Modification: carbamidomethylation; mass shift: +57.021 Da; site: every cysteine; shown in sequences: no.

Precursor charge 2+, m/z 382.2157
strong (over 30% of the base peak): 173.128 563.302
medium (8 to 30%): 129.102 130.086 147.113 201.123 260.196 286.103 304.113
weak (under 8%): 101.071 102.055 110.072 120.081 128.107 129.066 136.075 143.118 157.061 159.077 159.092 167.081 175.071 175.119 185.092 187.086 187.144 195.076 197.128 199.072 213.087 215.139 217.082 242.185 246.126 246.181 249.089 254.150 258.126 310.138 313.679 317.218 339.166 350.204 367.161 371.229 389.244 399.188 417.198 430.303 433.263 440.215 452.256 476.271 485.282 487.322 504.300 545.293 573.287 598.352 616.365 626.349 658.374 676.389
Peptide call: SLSSELK (confident, 99%)
Mods: none
Monoisotopic mass: 762.4123 Da
Mass error: +5.9 ppm
Bonds covered: 5 of 6
Measured neutral mass: 762.417 Da
Residues whose order the peaks leave open: S4-E5
Peak annotations: 102.055 is imm(E) | 129.102 is y1-H2O | 130.086 is y1-NH3 | 147.113 is y1 | 157.061 is internal SS-H2O | 173.128 is a2 | 175.071 is internal SS | 199.072 is internal SE-H2O | 201.123 is b2 | 217.082 is internal SE | 242.185 is y2-H2O | 260.196 is y2 | 286.103 is internal SSE-H2O | 304.113 is internal SSE | 371.229 is y3-H2O | 417.198 is internal LSSE | 476.271 is y4 | 545.293 is y5-H2O | 563.302 is y5 | 658.374 is y6-H2O | 676.389 is y6

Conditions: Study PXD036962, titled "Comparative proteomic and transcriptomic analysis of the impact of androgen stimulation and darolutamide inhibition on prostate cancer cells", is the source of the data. The sample was sourced from Homo sapiens. VCaP cells lysed in 5% SDS, trypsin digestion (S-trap), high-pH reverse phase fractionation into 6 fractions, 2 h nanoLC-MS/MS on Q Exactive Plus, label-free quantification with MaxQuant. Experimental condition: strain: VCaP; material: prostate cancer cell line. Proteolysis: trypsin. Note that the data were acquired on Q Exactive Plus with HCD fragmentation.